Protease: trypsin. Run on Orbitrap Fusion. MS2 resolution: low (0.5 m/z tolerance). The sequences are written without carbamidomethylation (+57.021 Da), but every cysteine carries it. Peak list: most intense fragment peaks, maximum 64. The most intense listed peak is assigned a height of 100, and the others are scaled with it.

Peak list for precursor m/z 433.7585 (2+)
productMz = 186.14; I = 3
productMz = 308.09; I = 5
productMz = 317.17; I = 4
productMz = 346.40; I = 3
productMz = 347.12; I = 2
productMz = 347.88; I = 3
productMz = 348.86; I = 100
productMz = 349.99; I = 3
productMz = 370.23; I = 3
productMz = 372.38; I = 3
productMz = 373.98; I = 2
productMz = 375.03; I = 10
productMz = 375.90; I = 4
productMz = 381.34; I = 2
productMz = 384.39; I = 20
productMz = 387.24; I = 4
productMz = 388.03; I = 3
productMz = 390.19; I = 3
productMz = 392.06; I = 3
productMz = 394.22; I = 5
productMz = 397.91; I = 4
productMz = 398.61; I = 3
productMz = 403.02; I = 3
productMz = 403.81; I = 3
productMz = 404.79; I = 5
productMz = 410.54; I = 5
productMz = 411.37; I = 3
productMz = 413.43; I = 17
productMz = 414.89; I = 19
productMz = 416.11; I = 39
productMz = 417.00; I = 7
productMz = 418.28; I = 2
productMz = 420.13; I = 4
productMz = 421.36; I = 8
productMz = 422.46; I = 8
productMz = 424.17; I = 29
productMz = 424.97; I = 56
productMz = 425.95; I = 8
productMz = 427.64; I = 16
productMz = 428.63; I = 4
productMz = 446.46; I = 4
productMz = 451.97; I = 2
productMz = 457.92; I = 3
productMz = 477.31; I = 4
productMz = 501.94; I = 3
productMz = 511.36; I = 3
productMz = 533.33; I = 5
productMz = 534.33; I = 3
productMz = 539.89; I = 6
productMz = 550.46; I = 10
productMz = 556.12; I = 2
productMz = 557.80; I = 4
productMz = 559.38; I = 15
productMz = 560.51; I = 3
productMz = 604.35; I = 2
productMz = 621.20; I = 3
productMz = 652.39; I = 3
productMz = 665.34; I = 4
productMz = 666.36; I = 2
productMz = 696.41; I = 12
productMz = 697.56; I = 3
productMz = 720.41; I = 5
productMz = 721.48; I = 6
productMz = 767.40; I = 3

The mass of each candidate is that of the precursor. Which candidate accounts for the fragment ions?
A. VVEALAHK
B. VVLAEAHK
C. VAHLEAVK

C

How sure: 0.99
Fragment assignments: y(6)++ = 348.86; parent-H2O++ = 424.97; y(7)++ = 384.39; y(5) = 559.38; y(6) = 696.41; b(5) = 550.46; b(4) = 421.36; b(3) = 308.09; b(7) = 720.41; y(3) = 317.17; y(5) 13C = 560.51; y(6) 13C = 697.56; y(7) = 767.40